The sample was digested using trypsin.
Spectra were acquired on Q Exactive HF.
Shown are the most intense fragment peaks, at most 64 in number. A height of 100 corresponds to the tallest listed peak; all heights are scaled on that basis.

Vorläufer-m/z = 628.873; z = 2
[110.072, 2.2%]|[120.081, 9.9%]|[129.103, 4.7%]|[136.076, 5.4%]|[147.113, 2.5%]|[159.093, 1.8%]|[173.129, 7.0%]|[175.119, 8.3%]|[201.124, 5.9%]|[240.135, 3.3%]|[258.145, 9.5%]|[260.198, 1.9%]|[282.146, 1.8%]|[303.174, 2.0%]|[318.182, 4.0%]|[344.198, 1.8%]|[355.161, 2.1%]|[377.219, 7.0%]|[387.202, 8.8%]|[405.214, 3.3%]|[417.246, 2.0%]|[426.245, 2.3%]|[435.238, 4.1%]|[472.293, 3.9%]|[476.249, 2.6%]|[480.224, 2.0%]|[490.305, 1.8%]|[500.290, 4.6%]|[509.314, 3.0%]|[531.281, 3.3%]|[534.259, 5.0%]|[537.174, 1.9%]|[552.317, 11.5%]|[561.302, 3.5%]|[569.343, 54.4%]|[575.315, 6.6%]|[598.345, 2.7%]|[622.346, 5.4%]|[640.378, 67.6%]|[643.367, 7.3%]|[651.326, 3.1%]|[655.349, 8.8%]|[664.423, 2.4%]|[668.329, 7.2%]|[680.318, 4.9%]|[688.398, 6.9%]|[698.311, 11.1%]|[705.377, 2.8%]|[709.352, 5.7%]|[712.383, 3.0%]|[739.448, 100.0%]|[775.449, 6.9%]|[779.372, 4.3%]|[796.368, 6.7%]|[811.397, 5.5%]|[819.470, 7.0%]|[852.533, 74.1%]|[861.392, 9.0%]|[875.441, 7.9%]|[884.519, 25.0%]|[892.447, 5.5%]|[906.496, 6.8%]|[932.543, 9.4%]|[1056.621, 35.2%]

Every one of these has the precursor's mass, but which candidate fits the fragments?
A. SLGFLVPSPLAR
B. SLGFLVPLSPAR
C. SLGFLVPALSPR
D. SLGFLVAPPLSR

The peptide is SLGFLVAPPLSR (D). Ion matches (b and y): 8 for A, 8 for B, 9 for C and 11 for D.

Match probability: 99%
Assigned peaks: 739.448 is y7; 852.533 is y8; 640.378 is y6; 569.343 is y5; 1056.621 is y10; 552.317 is y5-NH3; 120.081 is immonium F; 258.145 is b3; 387.202 is b4-H2O; 175.119 is y1; 173.129 is a2; 377.219 is a4; 688.398 is b7; 201.124 is b2; 500.290 is b5-H2O; 318.182 is internal LGF; 472.293 is y4; 240.135 is b3-H2O; 405.214 is b4